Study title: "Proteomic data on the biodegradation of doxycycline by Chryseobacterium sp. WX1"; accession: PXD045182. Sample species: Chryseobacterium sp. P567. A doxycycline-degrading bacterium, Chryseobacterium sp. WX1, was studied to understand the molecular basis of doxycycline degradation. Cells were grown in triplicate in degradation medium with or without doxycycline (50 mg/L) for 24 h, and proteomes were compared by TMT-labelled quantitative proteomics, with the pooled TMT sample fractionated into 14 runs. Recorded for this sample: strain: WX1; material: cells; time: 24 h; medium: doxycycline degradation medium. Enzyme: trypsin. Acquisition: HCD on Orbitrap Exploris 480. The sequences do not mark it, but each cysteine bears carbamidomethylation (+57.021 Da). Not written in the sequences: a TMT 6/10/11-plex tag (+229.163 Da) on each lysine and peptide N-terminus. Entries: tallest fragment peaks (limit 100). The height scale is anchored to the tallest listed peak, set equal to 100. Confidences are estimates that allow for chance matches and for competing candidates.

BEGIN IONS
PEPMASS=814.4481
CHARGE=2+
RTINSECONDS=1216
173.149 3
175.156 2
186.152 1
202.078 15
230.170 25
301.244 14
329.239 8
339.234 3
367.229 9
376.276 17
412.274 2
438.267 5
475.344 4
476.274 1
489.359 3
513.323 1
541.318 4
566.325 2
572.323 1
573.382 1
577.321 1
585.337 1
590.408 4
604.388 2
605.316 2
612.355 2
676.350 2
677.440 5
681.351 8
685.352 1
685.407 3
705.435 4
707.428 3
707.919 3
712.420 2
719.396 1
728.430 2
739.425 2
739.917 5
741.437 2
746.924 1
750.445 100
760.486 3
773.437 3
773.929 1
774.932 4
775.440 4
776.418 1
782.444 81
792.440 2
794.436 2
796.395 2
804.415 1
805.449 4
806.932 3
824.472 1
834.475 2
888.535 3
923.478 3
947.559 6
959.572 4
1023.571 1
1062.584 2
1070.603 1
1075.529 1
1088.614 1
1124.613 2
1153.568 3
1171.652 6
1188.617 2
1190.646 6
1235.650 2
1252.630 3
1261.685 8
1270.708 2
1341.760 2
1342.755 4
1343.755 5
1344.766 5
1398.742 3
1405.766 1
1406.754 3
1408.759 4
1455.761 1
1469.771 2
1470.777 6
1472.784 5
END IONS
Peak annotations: [(376.276, "y1"), (489.359, "y2"), (590.408, "y3"), (677.440, "y4"), (824.472, "y5"), (1023.571, "y7"), (329.239, "b1"), (476.274, "b2"), (605.316, "b3"), (676.350, "b4"), (804.415, "b5"), (573.382, "y3-NH3"), (888.535, "y6-CH4SO"), (959.572, "y7-CH4SO"), (1088.614, "y8-CH4SO"), (1235.650, "y9-CH4SO"), (412.274, "b2-CH4SO"), (541.318, "b3-CH4SO"), (612.355, "b4-CH4SO"), (1075.529, "b8-CH4SO"), (1188.617, "b9-CH4SO"), (301.244, "a1"), (577.321, "a3"), (776.418, "a5"), (782.444, "parent-CH4SO^2+"), (230.170, "intact tag")]
Call: VM(+15.99)EAQM(+15.99)STIK
Reliability: 0.90
Close rivals: none close
PTMs: oxidation on M2 and oxidation on M6
Molecular formula: C63[13C]8H124N14[15N]2O22S2
Error: +5.5 ppm
Backbone bonds with an ion: 9 of 9
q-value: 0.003
Precursor neutral mass: 1626.882 Da
Residues whose order the peaks leave open: none
Looks chimeric with: HAGADLETEVK [z=2] - b2 438.267, y2 475.344, b4 566.325, y3 604.388, b5 681.351, y4 705.435, b6 794.436, y5 834.475, b7 923.478, y6 947.559, y7 1062.584, b9 1153.568, y9 1190.646, b10 1252.630, y10 1261.685